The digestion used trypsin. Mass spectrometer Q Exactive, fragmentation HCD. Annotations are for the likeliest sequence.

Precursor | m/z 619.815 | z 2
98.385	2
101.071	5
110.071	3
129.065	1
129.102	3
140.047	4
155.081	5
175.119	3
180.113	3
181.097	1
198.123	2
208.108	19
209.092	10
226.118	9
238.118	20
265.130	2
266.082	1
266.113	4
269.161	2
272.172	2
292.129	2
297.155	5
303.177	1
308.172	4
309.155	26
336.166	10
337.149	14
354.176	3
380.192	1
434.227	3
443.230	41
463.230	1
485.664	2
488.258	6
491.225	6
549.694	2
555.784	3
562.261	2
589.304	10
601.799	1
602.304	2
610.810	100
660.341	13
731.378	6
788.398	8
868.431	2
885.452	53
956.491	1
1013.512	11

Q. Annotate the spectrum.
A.
175.119 → y1
303.177 → y3
488.258 → y6
589.304 → y7
660.341 → y8
731.378 → y9
788.398 → y10
885.452 → y11
443.230 → y11^2
956.491 → y12
1013.512 → y13
555.784 → y14^2
226.118 → b2
354.176 → b4
868.431 → y11-NH3
434.227 → y11-H2O^2
208.108 → b2-H2O
209.092 → b2-NH3
265.130 → b3-H2O
266.113 → b3-NH3
336.166 → b4-H2O
337.149 → b4-NH3
491.225 → b6-NH3
562.261 → b7-NH3
101.071 → a1
198.123 → a2
610.810 → p-H2O^2
129.065 → GA internal
155.081 → PG internal
297.155 → APGA internal
380.192 → PGAPG internal

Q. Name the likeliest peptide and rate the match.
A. QPGAPGAATGGAGAR, probability 99%